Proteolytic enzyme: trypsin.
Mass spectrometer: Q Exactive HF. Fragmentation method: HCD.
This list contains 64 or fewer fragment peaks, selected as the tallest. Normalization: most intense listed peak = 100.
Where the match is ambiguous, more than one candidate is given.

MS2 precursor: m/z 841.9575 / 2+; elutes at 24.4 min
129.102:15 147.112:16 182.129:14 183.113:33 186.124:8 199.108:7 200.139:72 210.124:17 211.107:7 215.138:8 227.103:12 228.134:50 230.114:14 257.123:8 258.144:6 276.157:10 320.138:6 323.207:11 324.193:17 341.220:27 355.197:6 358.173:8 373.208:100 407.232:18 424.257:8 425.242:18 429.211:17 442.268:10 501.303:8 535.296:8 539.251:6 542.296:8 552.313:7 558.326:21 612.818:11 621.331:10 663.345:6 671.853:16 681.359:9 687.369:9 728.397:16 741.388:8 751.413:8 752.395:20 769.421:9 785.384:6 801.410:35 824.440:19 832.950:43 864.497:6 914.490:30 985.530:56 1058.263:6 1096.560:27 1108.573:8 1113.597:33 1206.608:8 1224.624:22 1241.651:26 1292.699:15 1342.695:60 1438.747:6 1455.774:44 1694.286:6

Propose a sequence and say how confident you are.
QVLTQQALNEGKPEK - 0.99

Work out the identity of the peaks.
ion	m/z
y1-H2O	129.102
y1	147.112
GK internal	186.124
PE-CO internal	199.108
a2	200.139
b2-H2O	210.124
b2-NH3	211.107
LT internal	215.138
PE internal	227.103
b2	228.134
TQ internal	230.114
QQ internal	257.123
y2-H2O	258.144
y2	276.157
b3-H2O	323.207
b3-NH3	324.193
b3	341.220
y3-H2O	355.197
TQQ internal	358.173
y3	373.208
b4-H2O	424.257
b4-NH3	425.242
TQQA internal	429.211
b4	442.268
y4	501.303
b5-H2O	552.313
y5	558.326
y11-NH3++	612.818
y11++	621.331
y12-NH3++	663.345
y12++	671.853
b6-NH3	681.359
y6	687.369
y13++	728.397
b7-H2O	751.413
b7-NH3	752.395
b7	769.421
y7	801.410
parent-H2O++	832.950
b8-H2O	864.497
y8	914.490
y9	985.530
y10-NH3	1096.560
b10-NH3	1108.573
y10	1113.597
y11-NH3	1224.624
y11	1241.651
b12-H2O	1292.699
y12	1342.695
y13-NH3	1438.747
y13	1455.774

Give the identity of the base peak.
What appears at m/z 373.208 is y3, namely the last 3 residues (PEK), charge 1+.